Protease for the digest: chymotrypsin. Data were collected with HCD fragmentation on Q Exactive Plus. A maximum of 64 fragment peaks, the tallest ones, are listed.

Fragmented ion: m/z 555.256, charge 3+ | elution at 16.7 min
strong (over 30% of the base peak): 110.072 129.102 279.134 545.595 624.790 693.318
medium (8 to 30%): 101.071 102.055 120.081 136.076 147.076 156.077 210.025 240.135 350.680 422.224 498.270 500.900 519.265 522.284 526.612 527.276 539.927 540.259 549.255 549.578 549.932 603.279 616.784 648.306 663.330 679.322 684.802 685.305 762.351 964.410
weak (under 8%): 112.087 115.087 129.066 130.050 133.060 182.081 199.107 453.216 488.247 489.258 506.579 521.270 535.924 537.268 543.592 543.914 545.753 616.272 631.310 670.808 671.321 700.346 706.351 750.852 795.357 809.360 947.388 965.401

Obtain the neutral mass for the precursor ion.
Take the m/z, subtract 1.00728, multiply what remains by 3, and you get 1662.746 Da.

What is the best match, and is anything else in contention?
RFSQENSDQRHPY
Reliability: 0.99

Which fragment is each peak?
101.07: Q immonium | 102.06: E immonium | 110.07: H immonium | 112.09: R-NH3 immonium | 120.08: F immonium | 136.08: Y immonium | 182.08: y(1) | 279.13: y(2) | 350.68: y(5)²⁺ | 422.22: internal QRH | 519.27: b(4) | 549.26: parent-H2O³⁺ | 549.58: parent-NH3³⁺ | 616.27: b(10)-NH3²⁺ | 624.79: b(10)²⁺ | 648.31: b(5) | 684.80: b(11)-NH3²⁺ | 685.31: b(11)-NH3²⁺ isotope | 693.32: b(11)²⁺ | 700.35: y(5) | 762.35: b(6) | 947.39: b(8)-NH3 | 964.41: b(8)

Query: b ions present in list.
b4, b5, b6, b8, b10 and b11.

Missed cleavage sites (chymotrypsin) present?
Missed cleavage count: 1; located after F2.